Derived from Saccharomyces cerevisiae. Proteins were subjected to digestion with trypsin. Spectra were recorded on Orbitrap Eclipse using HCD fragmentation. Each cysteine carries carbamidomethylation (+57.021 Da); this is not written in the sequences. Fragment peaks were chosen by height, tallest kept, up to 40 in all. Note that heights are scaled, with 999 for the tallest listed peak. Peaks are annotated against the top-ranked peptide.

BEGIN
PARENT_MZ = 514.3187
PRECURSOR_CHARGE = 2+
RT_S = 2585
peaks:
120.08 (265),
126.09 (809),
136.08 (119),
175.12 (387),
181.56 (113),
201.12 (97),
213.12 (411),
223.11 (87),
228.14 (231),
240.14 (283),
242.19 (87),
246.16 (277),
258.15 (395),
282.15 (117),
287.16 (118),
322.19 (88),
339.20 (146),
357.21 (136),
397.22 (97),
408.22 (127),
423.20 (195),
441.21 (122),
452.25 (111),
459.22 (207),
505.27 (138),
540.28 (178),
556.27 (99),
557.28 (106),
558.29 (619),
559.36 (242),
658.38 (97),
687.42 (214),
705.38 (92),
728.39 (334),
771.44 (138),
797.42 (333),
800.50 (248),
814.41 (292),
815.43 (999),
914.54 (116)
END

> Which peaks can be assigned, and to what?
175.12 is y1 +R, 559.36 is y4 +TIK[+42.0106], 687.42 is y5 +Q, 800.50 is y6 +L, 914.54 is y7 +N, 228.14 is b2 +IN, 452.25 is b4-NH3, 126.09 is imm(K(ac)-NH3)

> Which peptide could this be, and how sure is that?
  INLQTIK[+42.0106]R (99%)

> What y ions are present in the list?
y1, y4, y5, y6 and y7.

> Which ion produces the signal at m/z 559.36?
m/z 559.36 is identified as y4, representing the last 4 residues (TIKR), charge 1+.

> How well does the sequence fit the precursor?
Error +4.1 ppm vs. calculated m/z 514.3166.

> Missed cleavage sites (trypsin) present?
No, none.